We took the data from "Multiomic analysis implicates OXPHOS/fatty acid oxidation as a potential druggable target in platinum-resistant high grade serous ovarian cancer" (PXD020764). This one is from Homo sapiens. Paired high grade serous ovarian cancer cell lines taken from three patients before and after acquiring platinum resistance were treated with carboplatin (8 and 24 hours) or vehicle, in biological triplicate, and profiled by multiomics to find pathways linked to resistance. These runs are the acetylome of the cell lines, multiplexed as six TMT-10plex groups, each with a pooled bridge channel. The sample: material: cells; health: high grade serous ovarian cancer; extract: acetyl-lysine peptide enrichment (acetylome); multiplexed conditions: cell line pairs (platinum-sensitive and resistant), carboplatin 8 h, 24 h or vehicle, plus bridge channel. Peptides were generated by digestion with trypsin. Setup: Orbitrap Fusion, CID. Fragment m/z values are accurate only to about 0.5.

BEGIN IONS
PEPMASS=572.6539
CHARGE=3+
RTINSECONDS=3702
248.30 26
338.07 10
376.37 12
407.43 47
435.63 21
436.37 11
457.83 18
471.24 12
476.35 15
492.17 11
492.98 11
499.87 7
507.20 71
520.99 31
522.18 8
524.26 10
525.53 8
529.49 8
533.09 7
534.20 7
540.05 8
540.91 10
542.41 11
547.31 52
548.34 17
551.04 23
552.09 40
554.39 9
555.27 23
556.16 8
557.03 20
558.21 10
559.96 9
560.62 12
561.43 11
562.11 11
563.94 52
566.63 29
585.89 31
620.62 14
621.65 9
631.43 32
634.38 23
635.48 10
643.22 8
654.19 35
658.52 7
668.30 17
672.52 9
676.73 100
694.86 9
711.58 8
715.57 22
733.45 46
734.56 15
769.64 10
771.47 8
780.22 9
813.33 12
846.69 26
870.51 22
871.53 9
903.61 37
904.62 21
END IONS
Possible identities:
- [+229.1629]-QLYVLGHEAMK[+42.0106]R (0.99)
Calculated monoisotopic mass: 1714.9392 Da
Bond coverage: 8 of 11
Protein's organism: Homo sapiens
Residues whose order the peaks leave open: Q1-Y3, M10-K11
Annotated peaks: 407.43 is y6++, 476.35 is y3, 520.99 is b7++, 547.31 is y4, 548.34 is y4 isotope, 634.38 is b3, 635.48 is b3 isotope, 658.52 is y5-H2O, 733.45 is b4, 734.56 is b4 isotope, 771.47 is b11++, 870.51 is y7, 871.53 is y7 isotope, 903.61 is b6, 904.62 is b6 isotope